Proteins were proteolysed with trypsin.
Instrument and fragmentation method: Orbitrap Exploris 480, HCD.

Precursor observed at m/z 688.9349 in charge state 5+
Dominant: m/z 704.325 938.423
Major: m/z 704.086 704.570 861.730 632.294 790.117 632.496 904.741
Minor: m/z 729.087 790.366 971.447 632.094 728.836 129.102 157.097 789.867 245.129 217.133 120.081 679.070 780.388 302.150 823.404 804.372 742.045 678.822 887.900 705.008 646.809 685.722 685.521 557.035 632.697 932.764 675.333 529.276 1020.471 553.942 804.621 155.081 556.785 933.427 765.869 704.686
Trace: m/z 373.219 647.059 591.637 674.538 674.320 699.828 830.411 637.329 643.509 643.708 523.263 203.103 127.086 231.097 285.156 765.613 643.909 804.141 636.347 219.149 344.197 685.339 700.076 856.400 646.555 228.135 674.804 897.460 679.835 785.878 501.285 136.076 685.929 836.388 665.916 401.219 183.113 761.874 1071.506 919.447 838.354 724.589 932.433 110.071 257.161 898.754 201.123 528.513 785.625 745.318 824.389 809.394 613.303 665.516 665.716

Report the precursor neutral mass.
3439.638 Da = 5 × (m/z − 1.00728).

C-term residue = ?
R = arginine.

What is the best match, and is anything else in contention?
VGAGPFVTEDEDISNHLHSMGREFGATTGRPR
Confidence in the match: near certain, 99%

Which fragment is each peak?
110.071 (imm(H)); 120.081 (imm(F)); 129.102 (a2); 157.097 (b2); 228.135 (b3); 257.161 (a4); 285.156 (b4); 302.150 (int GPF); 344.197 (y6++); 401.219 (int GPFV); 501.285 (a6); 529.276 (b6); 553.942 (y15+++); 591.637 (y16+++); 637.329 (y17+++); 643.509 (y29^5); 643.708 (y29^5 isotope); 643.909 (y29^5 2nd isotope); 675.333 (y18+++); 685.339 (p-H2O^5); 685.521 (p-NH3^5); 685.722 (p-NH3^5 isotope); 685.929 (p-NH3^5 2nd isotope); 742.045 (y20+++); 761.874 (y14++); 780.388 (y21+++); 823.404 (y22+++); 830.411 (y15++); 861.730 (y23+++); 904.741 (y24+++); 938.423 (y25+++); 971.447 (y26+++); 1020.471 (y27+++)